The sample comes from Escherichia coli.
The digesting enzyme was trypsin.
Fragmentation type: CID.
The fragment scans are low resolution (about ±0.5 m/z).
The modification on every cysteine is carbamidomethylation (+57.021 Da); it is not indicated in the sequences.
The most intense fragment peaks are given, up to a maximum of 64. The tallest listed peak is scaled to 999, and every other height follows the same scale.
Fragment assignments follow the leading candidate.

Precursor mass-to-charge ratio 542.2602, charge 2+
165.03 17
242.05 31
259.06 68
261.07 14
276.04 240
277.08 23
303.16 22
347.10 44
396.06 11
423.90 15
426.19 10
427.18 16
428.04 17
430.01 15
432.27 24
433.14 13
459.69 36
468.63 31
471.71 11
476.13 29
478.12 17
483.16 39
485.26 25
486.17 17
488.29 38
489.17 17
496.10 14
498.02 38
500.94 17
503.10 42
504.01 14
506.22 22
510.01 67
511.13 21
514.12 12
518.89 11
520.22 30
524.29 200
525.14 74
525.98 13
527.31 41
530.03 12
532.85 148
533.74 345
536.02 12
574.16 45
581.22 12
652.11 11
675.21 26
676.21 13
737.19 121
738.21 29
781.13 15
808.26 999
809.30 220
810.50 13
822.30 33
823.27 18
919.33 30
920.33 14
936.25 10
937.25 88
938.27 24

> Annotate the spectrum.
y3 +GVK = 303.16 | y5 +AE = 503.10 | y6 +A = 574.16 | y7 +M[Dioxidation] = 737.19 | y8 +A = 808.26 | y9++ +Q = 468.63 | b2 +FQ = 276.04 | b3 +A = 347.10 | b4 +M[Dioxidation] = 510.01 | b9 = 937.25 | y5-H2O = 485.26 | b2-NH3 = 259.06 | p-H2O++ = 532.85 | y5 isotope = 504.01 | b4 isotope = 511.13 | y7 isotope = 738.21 | y8 isotope = 809.30 | b9 isotope = 938.27

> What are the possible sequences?
FQAM[Dioxidation]AAEGVK - strong

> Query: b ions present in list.
b2, b3, b4 and b9.

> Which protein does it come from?
FKBP-type 22 kDa peptidyl-prolyl cis-trans isomerase (fklB, P0A9L3), residues 77 to 86.